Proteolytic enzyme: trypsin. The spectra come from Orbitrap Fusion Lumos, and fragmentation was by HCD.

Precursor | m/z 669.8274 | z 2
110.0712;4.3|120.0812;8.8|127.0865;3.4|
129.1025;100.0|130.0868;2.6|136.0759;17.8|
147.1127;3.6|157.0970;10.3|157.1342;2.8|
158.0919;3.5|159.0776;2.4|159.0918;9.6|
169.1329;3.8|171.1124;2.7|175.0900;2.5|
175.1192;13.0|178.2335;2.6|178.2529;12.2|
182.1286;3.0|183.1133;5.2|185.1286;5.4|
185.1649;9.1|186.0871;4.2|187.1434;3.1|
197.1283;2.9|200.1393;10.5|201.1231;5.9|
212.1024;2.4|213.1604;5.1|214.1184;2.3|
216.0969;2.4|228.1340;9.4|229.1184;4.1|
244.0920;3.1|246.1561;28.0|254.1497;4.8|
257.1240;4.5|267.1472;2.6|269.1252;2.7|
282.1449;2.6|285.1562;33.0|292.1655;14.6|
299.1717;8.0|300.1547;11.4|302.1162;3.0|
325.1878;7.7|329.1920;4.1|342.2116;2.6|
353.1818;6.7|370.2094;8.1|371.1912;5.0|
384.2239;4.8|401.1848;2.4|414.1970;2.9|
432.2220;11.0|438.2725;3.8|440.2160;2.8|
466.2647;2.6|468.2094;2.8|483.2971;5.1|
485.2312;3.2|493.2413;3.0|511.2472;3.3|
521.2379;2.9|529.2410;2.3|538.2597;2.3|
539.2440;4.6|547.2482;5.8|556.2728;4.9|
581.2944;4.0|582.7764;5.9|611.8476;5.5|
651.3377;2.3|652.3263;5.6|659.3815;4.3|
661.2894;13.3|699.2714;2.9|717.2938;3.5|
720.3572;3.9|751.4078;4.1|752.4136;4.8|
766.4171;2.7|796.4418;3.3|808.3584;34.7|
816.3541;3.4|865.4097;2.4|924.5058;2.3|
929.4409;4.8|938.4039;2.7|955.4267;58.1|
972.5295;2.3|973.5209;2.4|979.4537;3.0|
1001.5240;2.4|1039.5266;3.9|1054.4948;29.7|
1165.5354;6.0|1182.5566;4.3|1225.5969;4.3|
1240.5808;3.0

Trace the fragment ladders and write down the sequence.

The precursor has m/z 669.8274 and charge 2+, which gives a neutral mass of 1337.640 Da.

The y ladder begins at 19.018 (water plus a proton) and is read from the C-terminus:
y1 175.1192: +156.1014 = R
y2 246.1561: +71.0369 = A
y(n) 432.2220: +186.0659 = a gap that could be W, or A + D, or E + G
y(n) 547.2482: +115.0262 = D
y(n) 661.2894: +114.0412 = N
y(n) 808.3584: +147.0690 = F
y(n) 955.4267: +147.0683 = F
y(n) 1054.4948: +99.0681 = V
y(n) 1182.5566: +128.0618 = Q
Step from the final y ion to the whole peptide (MH+): 156.09 = a gap that could be R, or G + V

Take a proton (1.007) as the start and read the b series from the N-terminus:
b(n) 157.0970: +156.0897 = a gap that could be R, or G + V
b(n) 285.1562: +128.0592 = Q
b(n) 384.2239: +99.0677 = V

Result: (156.0897 Da)QVFFND(186.0659 Da)AR, incomplete where a mass is shown.

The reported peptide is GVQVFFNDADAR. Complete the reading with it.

- GV: calculated 156.090, observed 156.0897
- AD: calculated 186.064, observed 186.0659
Its calculated mass is 1337.636 Da, and the precursor gives 1337.640.

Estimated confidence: confident, 99%
Fragment annotation: 129.1025 (a2), 955.4267 (y8), 808.3584 (y7), 285.1562 (b3), 1054.4948 (y9), 246.1561 (y2), 661.2894 (y6), 175.1192 (y1), 432.2220 (y4), 200.1393 (internal VQ-CO), 157.0970 (b2), 228.1340 (internal VQ), 120.0812 (imm(F)), 1165.5354 (y10-NH3), 582.7764 (y10-H2O++), 547.2482 (y5), 384.2239 (b4), 1182.5566 (y10), 158.0919 (y1-NH3), 938.4039 (y8-NH3), 267.1472 (b3-H2O), 529.2410 (y5-H2O)
Probably mixed in: ISQQLTLWDQHGSQVIR/3 at m/z 670.36, with 201.1231 (b2), 659.3815 (y6), 796.4418 (y7), 924.5058 (y8), 1039.5266 (y9)